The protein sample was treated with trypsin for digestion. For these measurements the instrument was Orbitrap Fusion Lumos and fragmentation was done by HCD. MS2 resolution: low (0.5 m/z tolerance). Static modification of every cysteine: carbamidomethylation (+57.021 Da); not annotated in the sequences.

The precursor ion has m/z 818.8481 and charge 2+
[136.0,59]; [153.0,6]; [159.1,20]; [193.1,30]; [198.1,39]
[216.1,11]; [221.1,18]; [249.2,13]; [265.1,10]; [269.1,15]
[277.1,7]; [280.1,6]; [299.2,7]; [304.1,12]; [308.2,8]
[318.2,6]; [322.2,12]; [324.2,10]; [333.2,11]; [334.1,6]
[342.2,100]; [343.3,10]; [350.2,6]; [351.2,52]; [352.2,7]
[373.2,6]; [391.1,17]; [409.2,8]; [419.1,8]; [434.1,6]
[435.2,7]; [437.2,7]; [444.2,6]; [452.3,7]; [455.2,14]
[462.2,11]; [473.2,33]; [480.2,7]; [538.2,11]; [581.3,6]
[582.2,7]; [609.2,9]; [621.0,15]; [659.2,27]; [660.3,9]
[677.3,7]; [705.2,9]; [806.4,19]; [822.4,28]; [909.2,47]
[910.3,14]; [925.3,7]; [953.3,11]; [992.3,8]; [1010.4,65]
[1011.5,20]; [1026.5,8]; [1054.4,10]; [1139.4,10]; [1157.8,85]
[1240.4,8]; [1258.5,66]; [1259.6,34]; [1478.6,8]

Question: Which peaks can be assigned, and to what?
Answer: 136.0 [immonium Y]; 198.1 [b3-H2O+]; 216.1 [b3+]; 324.2 [y2-H2O+]; 342.2 [y2+]; 351.2 [a4+]; 452.3 [a5+]; 455.2 [y3-H2O+ or y6++]; 462.2 [b5-H2O+]; 473.2 [y3+]; 480.2 [b5+]; 609.2 [b6-H2O+]; 621.0 [y9-H2O++]; 659.2 [y4+]; 660.3 [y4+ iso1]; 822.4 [y5+]; 909.2 [y6+]; 910.3 [y6+ iso1]; 992.3 [y7-H2O+]; 1010.4 [y7+]; 1011.5 [y7+ iso1]; 1139.4 [y8-H2O+]; 1157.8 [y8+]; 1240.4 [y9-H2O+]; 1258.5 [y9+]; 1259.6 [y9+ iso1]; 1478.6 [y11+]

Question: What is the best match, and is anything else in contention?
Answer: ASGYTFTSYWMHW, 99%

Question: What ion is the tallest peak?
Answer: The peak at m/z 342.2 belongs to y2+, i.e. the last 2 residues (HW), charge 1+.

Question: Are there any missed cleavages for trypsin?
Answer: Missed sites: 0.

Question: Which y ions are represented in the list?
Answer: y2, y3, y4, y5, y6, y7, y8, y9 and y11.

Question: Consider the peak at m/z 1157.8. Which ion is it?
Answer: m/z 1157.8 represents y8+, namely the last 8 residues (FTSYWMHW), charge 1+.